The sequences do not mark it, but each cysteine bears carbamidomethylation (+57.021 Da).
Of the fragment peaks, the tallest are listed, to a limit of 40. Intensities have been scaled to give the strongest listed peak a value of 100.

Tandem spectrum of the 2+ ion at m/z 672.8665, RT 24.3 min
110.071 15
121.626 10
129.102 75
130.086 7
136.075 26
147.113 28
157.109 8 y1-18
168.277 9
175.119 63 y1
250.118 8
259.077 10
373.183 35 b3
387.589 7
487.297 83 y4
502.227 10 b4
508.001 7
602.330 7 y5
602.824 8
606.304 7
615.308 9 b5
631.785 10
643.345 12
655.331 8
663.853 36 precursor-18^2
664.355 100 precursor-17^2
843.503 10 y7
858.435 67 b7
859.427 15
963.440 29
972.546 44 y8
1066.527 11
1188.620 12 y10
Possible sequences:
1. RTDELKDVNVR, probability 99%
Molecular formula: C55H97N19O20
Calculated monoisotopic mass: 1343.7157 Da
Matched intensity: 62%
Backbone bonds with an ion: 7 of 10
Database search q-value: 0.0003
Observed mass: 1343.718 Da

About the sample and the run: Protease used: trypsin.